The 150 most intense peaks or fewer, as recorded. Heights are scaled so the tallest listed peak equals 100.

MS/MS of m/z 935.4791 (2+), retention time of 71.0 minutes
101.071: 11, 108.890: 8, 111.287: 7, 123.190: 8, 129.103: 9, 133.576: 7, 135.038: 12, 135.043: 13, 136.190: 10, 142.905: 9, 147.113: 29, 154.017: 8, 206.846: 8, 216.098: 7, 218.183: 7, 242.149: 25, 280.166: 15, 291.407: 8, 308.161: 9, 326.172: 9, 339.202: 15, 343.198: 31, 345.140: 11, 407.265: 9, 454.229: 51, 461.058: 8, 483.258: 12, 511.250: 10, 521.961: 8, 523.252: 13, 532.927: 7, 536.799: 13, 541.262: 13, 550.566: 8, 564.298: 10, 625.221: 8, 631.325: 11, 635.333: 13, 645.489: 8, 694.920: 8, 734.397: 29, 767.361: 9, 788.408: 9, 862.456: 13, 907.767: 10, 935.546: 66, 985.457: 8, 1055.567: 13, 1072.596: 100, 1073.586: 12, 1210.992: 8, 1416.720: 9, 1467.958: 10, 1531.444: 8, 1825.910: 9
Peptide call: [Gln->pyro-Glu]-QTLQSEQPLQVARC[Carbamidomethyl]TK (99%)
Mods: cyclisation to pyroglutamate on the N-terminus and carbamidomethylation on C14
Formula: C78H132N24O27S
Precursor mass error: +1.2 ppm
Matched intensity: 54%
Cleavages seen: 9 of 15
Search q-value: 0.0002
From protein: 26S proteasome regulatory subunit 7 (Psmc2, P46471)
Protein's organism: Mus musculus
Measured neutral mass: 1868.944 Da
Fragment matches: immonium Q 101.07; y(1)-H2O 129.10; y(1) 147.11; internal-QS 216.10; internal-LQ 242.15; b(3)-H2O 308.16; b(3) 326.17; internal-QPL 339.20; internal-TLQ 343.20; internal-QSE 345.14; b(4) 454.23; b(5)-H2O 523.25; y(9)^2+ 536.80; b(5) 541.26; y(4) 564.30; y(5) 635.33; y(6) 734.40; y(7) 862.46; y(9)-NH3 1055.57; y(9) 1072.60; y(12) 1416.72

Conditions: Sample: Mus musculus. Conditions of this sample: fraction: SAX fraction pH 11. Cleavage enzyme: trypsin. Dissociation method: HCD.